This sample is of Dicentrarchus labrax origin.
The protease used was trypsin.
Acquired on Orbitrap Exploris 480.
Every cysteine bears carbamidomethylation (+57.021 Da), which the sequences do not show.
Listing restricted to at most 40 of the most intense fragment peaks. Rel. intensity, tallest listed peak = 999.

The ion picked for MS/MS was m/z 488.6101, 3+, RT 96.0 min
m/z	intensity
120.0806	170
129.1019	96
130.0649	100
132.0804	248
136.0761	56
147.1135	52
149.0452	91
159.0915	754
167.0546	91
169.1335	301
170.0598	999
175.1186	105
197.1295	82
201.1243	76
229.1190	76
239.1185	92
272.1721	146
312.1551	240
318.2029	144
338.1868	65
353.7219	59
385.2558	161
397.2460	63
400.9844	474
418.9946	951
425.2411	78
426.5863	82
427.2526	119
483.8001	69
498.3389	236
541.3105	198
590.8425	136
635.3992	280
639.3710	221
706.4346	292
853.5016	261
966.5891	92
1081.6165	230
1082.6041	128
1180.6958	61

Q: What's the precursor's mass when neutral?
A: Computed: 1462.808 Da. Method: (m/z − 1.00728) × 3.

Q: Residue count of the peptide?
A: 12 residues long.

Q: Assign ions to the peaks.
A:
- imm. F, 120.0806
- imm. W, 159.0915
- int. PV-CO, 169.1335
- y1, 175.1186
- int. PV, 197.1295
- int. DL-CO, 201.1243
- int. DL, 229.1190
- y2, 272.1721
- int. PVD, 312.1551
- y5++, 318.2029
- y6++, 353.7219
- y3, 385.2558
- int. PVDL, 425.2411
- y11+++, 426.5863
- y7++, 427.2526
- y8++, 483.8001
- y4, 498.3389
- y9++, 541.3105
- y10++, 590.8425
- y5, 635.3992
- y11++, 639.3710
- y6, 706.4346
- y7, 853.5016
- y8, 966.5891
- y9, 1081.6165

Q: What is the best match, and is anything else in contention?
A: WPVDLFAHLLPR (secure)